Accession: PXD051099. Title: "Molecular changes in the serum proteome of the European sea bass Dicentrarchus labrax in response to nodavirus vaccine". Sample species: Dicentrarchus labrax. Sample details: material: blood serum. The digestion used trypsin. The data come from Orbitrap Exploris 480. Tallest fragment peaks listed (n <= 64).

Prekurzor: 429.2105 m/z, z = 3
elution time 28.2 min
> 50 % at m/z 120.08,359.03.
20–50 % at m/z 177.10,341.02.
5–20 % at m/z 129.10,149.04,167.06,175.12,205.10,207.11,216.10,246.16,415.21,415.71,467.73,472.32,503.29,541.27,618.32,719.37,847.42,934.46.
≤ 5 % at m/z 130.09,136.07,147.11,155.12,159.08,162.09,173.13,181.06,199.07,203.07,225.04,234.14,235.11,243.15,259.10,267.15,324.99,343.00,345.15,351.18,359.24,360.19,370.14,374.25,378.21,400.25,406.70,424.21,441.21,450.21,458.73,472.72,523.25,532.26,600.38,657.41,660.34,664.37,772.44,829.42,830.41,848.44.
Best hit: GFFSQTDEKAR
Assignment confidence: near certain, 99%
Competing matches: -
Molecular formula: C56H84N16O19 | Mass error: -0.2 ppm | Matched intensity: 52% | Bonds covered: 9 of 10 | Order not shown by the fragments: G1-F2
Labelled peaks:
y1: 175.12
y2: 246.16
y3: 374.25
y4: 503.29
y5: 618.32
y6: 719.37
y6(2+): 360.19
y7: 847.42
y7(2+): 424.21
y8: 934.46
y8(2+): 467.73
y9(2+): 541.27
b2: 205.10
y4-H2O(2+): 243.15
y6-H2O(2+): 351.18
y7-H2O: 829.42
y7-NH3: 830.41
y7-H2O(2+): 415.21
y7-NH3(2+): 415.71
y8-H2O(2+): 458.73
y9-H2O(2+): 532.26
a2: 177.10
int FS-CO: 207.11
int SQ: 216.10
int FS: 235.11
immonium F: 120.08